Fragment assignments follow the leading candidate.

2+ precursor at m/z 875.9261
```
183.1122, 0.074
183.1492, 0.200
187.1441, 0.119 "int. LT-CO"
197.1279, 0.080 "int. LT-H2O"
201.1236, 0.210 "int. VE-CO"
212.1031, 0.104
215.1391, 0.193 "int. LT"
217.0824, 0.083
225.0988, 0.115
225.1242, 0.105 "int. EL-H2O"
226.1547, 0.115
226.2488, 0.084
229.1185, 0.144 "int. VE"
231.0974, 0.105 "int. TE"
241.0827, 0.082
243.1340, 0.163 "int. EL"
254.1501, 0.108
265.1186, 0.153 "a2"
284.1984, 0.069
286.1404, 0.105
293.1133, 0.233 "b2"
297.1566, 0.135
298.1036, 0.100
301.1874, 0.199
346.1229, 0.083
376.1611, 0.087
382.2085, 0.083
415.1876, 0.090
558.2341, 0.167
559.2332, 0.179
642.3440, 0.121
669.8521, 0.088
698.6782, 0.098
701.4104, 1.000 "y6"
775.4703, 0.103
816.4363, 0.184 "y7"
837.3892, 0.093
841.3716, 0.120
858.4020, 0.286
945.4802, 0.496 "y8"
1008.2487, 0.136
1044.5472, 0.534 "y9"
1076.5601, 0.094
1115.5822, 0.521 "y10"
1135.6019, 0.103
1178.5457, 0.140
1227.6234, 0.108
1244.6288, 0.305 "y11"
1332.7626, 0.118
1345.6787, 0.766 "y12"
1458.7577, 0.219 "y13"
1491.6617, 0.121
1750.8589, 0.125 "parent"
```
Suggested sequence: YELTEAVEDGPRPFK
Confidence: 90%
Alternatives: -
Modified residues: none
Formula: C79H119N19O26
Calculated mass: 1749.8574 Da
Error: -11.3 ppm
Share of listed intensity explained: 59%
From protein: Large ribosomal subunit protein uL18 (RPL5, P26321)
Position in protein: 129-143
Taxon: Saccharomyces cerevisiae
Measured neutral mass: 1749.838 Da

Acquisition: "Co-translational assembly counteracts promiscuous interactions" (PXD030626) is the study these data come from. Taxonomy: Saccharomyces cerevisiae. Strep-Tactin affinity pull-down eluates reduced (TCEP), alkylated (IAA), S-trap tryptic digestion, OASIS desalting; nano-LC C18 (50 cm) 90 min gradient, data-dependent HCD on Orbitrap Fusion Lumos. Conditions of this sample: material: affinity pull-down eluate. Enzymatic digestion was performed using trypsin. The measurements were made on Orbitrap Fusion Lumos. Where isotope peaks gave a fragment's charge, it was converted to its singly charged m/z.